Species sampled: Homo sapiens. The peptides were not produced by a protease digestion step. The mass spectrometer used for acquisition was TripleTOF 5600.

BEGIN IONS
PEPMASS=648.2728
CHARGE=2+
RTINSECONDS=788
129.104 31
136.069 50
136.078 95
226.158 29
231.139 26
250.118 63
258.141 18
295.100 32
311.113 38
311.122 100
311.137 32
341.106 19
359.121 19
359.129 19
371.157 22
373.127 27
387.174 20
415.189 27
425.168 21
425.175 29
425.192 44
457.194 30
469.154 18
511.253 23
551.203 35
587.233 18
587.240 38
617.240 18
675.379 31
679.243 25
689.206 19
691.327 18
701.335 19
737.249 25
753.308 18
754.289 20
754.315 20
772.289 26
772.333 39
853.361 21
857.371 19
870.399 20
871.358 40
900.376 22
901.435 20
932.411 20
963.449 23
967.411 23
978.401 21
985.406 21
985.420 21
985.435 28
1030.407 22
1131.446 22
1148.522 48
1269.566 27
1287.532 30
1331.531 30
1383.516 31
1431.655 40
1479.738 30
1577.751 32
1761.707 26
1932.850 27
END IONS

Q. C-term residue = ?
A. That is glutamate (E).

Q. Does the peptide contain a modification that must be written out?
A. Modifications to report: none.

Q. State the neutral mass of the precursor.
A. 1294.531 Da [(m/z − 1.00728) × 2].

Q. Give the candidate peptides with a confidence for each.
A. {"ADIDGDGQVNYE": "99%"}

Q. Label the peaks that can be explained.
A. 311.122 -> y2 | 136.078 -> Imm-Y | 1148.522 -> b11 | 871.358 -> b9 | 415.189 -> b4 | 772.289 -> b8 | 967.411 -> b10-H2O | 1131.446 -> b11-NH3 | 425.168 -> y3 | 853.361 -> b9-H2O | 985.420 -> b10 | 978.401 -> y9-H2O | 754.289 -> b8-H2O | 691.327 -> y6-H2O | 587.233 -> b6

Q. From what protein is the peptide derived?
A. Calmodulin-1 (CALM1, P0DP23), residues 129 to 140.